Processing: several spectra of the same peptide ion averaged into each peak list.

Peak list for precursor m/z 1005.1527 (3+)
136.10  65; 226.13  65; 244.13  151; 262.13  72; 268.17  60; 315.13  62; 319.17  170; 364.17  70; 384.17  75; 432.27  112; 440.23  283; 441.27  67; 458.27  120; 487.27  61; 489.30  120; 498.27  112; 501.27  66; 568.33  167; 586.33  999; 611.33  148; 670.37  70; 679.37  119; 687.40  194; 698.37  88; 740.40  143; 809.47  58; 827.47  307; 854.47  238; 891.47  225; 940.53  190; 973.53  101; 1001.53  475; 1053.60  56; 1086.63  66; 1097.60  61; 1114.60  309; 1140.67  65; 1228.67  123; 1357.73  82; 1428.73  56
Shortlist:
- GVFHGIENFINEASYMSILGM(ox)TPGLGDK | 95%
- GVFHGIENFINEASYM(ox)SILGMTPGLGDK | 5%
Localization is not certain.
PTMs: oxidation on M21; Theoretical neutral mass: 3012.4361 Da; Cleavages seen: 17 of 27; Residues whose order the peaks leave open: G1-H4, S14-L19, G20-M21, D27-K28
Marked peaks, assuming the first: 262.13 y2, 319.17 y3, 432.27 y4, 489.30 y5, 586.33 y6, 687.40 y7, 891.47 y9, 441.27 b4, 498.27 b5, 611.33 b6, 740.40 b7, 854.47 b8, 1001.53 b9, 501.27 b9++, 1114.60 b10, 1228.67 b11, 1357.73 b12, 679.37 b12++, 1428.73 b13, 244.13 y2-H2O, 568.33 y6-H2O, 670.37 y7-NH3, 1097.60 b10-NH3, 973.53 a9, 1086.63 a10, 136.10 imm Y

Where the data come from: Organism of origin: Rattus norvegicus. Fragmentation | CID. Fragments were measured at unit resolution, so match them within 0.5 m/z.